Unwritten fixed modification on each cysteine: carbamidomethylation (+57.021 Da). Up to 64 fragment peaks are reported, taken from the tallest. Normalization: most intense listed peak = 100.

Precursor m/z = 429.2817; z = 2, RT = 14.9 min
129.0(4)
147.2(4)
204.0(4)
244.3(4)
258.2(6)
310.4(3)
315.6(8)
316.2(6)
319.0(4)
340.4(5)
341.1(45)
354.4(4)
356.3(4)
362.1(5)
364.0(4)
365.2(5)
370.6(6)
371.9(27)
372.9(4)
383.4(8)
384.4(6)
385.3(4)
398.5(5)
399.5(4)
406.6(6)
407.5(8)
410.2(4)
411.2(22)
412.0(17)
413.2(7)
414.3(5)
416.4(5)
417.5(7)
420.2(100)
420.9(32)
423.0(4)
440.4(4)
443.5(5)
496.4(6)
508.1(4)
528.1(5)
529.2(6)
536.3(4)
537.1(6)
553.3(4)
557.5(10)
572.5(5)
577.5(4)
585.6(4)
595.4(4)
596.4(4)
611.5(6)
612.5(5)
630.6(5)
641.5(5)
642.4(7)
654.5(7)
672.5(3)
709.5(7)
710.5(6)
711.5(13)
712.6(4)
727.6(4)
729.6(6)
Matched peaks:
y1: 147.2
b3: 383.4
b4: 496.4
b5: 553.3
b6: 654.5
b7: 711.5
p-H2O++: 420.2
b7 M+1: 712.6
Best match: RLLLGTGK [95%]
Modifications: none | Formula: C38H72N12O10 | Bond coverage: 5 of 7 | From protein: Thiazole synthase (thiG, O31618) | Taxon: Bacillus subtilis | Observed mass: 856.549 Da | Cleavage: one end was not made by the enzyme

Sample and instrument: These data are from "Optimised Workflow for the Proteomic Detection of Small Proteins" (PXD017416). Organism of origin: Bacillus subtilis subsp. subtilis str. 168. The sample: strain: 168 trp+; material: cells (intracellular proteins); extract: Lys-C digest; method: LTQ Orbitrap Elite, CID. The spectra were recorded with CID fragmentation. Fragment m/z values are accurate only to about 0.5.